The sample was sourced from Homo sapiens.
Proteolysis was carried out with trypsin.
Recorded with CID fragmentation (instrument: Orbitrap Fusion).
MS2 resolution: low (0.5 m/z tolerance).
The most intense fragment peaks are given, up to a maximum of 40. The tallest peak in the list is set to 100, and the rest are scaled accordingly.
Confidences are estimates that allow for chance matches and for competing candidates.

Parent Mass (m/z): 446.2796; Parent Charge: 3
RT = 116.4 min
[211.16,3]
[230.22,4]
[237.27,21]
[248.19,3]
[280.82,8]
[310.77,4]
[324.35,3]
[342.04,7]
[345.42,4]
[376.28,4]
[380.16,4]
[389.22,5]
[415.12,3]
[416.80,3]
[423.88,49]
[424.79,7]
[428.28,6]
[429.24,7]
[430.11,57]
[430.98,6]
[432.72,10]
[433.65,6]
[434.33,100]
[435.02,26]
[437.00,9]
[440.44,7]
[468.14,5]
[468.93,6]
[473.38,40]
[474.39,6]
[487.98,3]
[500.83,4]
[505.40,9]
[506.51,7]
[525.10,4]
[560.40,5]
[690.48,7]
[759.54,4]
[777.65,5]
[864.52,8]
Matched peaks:
y1 +K(+229.16)	376.28
y2 +P	473.38
y2++	237.27
y3 +S	560.40
y4++ +S	324.35
b4	690.48
b6 +SS	864.52
b6++	432.72
b5-H2O	759.54
b6-H2O++	423.88
y2 M+1	474.39
Match: (+229.16)-FLSISSPK(+229.16) (confidence 99%)
Molecular formula: C57[13C]8H107N11[15N]2O16
Calculated monoisotopic mass: 1335.8168 Da
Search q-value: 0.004
Taxon: Homo sapiens
Measured neutral mass: 1335.817 Da
Peptide ends: one end was not made by the enzyme
Stretches of unproven order: F1-I4